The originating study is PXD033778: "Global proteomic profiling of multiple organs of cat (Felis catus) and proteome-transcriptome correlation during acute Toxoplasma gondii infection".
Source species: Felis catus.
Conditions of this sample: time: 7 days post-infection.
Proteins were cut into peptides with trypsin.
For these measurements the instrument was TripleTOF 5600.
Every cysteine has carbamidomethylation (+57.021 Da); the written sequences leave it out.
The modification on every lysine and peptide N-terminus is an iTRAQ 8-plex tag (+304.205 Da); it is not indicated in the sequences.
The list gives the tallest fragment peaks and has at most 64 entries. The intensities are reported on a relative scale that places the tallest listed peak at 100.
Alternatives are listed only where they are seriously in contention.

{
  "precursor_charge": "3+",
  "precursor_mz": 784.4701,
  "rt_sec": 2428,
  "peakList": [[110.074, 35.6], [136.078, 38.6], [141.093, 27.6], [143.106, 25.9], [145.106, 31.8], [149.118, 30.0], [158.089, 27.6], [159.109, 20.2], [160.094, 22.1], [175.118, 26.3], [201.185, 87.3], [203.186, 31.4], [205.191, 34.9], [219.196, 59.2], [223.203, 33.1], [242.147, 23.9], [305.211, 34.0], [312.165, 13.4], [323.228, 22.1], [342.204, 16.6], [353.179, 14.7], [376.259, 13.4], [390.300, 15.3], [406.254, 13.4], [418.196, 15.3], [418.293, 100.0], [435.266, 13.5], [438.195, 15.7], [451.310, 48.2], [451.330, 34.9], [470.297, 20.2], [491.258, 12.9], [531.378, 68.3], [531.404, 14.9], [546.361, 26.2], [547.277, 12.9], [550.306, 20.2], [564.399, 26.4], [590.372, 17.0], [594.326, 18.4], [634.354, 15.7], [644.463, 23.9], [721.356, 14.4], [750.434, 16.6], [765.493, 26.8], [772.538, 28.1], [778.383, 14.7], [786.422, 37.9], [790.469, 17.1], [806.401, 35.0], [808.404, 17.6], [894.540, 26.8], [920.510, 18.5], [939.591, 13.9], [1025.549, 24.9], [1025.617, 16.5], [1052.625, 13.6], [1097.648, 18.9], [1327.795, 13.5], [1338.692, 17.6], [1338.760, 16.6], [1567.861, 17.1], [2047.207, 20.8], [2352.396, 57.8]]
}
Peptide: LLLQQLELAMETGKR (confident)
Molecular formula: C90[13C]14H183N27[15N]2O29S; Error: +0.7 ppm; Explained intensity: 22%; Bond coverage: 8 of 14; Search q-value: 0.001; Protein match: N-alpha-acetyltransferase 25, NatB auxiliary subunit (NAA25, A0ABI8ADL7); Species: Felis catus; Precursor neutral mass: 2350.388 Da
Matched peaks: 175.118 = y1, 305.211 = tag ion, 390.300 = a1, 418.293 = b1, 531.378 = b2, 644.463 = b3, 765.493 = y4, 772.538 = b4, 894.540 = y5, 1338.760 = y9